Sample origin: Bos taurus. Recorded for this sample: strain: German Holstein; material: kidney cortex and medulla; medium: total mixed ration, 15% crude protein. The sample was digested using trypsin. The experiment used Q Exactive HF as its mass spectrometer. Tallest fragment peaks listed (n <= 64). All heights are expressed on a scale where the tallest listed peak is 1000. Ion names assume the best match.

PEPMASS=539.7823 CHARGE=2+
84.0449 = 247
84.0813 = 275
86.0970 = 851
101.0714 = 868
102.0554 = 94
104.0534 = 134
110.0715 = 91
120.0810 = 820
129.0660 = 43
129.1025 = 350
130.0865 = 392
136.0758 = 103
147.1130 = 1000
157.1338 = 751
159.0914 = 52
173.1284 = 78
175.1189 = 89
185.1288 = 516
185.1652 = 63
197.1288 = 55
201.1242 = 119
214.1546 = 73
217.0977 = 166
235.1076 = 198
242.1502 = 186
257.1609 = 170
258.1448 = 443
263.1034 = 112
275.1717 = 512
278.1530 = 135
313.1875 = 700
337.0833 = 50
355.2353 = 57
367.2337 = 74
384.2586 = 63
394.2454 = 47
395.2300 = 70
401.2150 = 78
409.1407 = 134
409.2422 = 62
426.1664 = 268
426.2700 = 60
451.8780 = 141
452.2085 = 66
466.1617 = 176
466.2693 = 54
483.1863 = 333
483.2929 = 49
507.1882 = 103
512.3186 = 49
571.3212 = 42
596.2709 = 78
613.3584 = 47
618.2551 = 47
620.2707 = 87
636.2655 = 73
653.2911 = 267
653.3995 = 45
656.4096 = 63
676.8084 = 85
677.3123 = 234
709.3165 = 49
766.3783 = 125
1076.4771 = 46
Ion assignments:
- y1 +K, 147.1130
- y2 +Q, 275.1717
- y3 +C[Trioxidation], 426.1664
- y4 +G, 483.1863
- y5 +L, 596.2709
- y6 +G, 653.2911
- y7 +L, 766.3783
- b2 +AL, 185.1288
- b3 +Q, 313.1875
- b4 +L, 426.2700
- b5 +G, 483.2929
- b7 +LG, 653.3995
- y1-H2O, 129.1025
- y1-NH3, 130.0865
- y2-H2O, 257.1609
- y2-NH3, 258.1448
- y3-NH3, 409.1407
- y4-NH3, 466.1617
- y6-NH3, 636.2655
- b4-NH3, 409.2422
- b5-NH3, 466.2693
- a2, 157.1338
- int(LQ-CO), 214.1546
- int(LQ), 242.1502
- int(GC[Trioxidation]Q), 337.0833
- int(LQL), 355.2353
- Imm-Q-NH3, 84.0449
- Imm-K-NH3, 84.0813
- Imm-L/I, 86.0970
- Imm-Q, 101.0714
Peptide candidates: {"ALQLGLGC[Trioxidation]QK": 0.90}
Modified residues: trioxidation on C8; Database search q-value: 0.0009; Species: Bos taurus; Neutral mass: 1077.550 Da